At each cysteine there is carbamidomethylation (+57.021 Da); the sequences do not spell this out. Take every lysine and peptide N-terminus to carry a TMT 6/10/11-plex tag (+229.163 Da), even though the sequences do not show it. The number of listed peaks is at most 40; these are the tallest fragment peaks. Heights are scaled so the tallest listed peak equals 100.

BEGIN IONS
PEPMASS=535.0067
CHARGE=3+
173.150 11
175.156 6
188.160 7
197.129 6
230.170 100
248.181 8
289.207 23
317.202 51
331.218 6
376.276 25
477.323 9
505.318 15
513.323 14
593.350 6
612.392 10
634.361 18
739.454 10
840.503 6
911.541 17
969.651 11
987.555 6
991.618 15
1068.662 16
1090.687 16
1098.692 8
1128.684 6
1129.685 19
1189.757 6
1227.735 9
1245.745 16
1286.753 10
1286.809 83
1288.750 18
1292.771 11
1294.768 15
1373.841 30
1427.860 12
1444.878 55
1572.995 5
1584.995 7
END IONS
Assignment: SPVVKEEK, probability 99%
Elemental formula: C64[13C]12H130N13[15N]3O20 | Precursor mass error: +1.4 ppm | Explained intensity: 59% | Cleavages seen: 7 of 7 | Observed mass: 1601.998 Da | Order not fixed by the main ion series: none
Peaks accounted for: 376.276 -> y1, 505.318 -> y2, 634.361 -> y3, 991.618 -> y4, 1090.687 -> y5, 1189.757 -> y6, 1286.809 -> y7, 317.202 -> b1, 513.323 -> b3, 612.392 -> b4, 969.651 -> b5, 1098.692 -> b6, 1227.735 -> b7, 289.207 -> a1, 197.129 -> internal PV, 911.541 -> internal PVVKEE, 230.170 -> cleaved tag

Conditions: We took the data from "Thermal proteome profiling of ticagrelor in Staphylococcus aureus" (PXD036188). In terms of species, the sample is from Staphylococcus aureus. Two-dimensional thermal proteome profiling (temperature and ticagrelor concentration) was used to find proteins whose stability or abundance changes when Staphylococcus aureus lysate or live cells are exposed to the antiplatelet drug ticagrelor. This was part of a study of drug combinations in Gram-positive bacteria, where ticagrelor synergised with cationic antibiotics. Experimental condition: tmt mix: ticagrelor doses and temperatures (2D thermal proteome profiling). Cleaved with trypsin. Measured on Q Exactive.